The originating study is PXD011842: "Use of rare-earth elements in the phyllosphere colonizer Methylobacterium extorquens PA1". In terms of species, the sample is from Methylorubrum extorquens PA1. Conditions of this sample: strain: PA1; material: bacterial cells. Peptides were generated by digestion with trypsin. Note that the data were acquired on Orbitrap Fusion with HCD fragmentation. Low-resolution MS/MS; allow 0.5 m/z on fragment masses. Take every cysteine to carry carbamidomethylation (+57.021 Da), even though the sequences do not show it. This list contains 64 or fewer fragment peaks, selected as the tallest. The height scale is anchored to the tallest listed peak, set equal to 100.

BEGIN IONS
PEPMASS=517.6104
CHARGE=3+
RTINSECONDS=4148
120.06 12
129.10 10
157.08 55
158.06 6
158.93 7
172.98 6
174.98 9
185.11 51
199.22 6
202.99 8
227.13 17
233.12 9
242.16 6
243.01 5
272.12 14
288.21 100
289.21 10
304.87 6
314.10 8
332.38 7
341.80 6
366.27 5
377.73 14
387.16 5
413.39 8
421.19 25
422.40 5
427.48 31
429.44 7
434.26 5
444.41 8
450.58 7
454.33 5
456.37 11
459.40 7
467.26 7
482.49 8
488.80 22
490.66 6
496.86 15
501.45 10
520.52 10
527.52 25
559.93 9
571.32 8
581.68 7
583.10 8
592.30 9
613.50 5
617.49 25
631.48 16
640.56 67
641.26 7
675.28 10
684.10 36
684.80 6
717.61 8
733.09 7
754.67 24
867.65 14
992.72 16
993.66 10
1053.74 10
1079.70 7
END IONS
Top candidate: SPSPESVLHTLDLR, 0.99
Chemical formula: C67H111N19O23
Theoretical neutral mass: 1549.8100 Da
Explained intensity: 59%
Cleavages seen: 10 of 13
Measured neutral mass: 1549.809 Da
Order not shown by the fragments: S6-V7, T10-D12
Fragment annotation:
- y2, 288.21
- y11(2+), 640.56
- a2 or y1-H2O, 157.08
- b2, 185.11
- y12(2+), 684.10
- y11(3+), 427.48
- y5, 617.49
- y9(2+), 527.52
- y6, 754.67
- y13(3+), 488.80
- y11-H2O(2+), 631.48
- b3, 272.12
- y7, 867.65
- y6(2+), 377.73
- y12(3+), 456.37
- y9, 1053.74
- y10(2+), 592.30
- y1, 174.98
- y7(2+), 434.26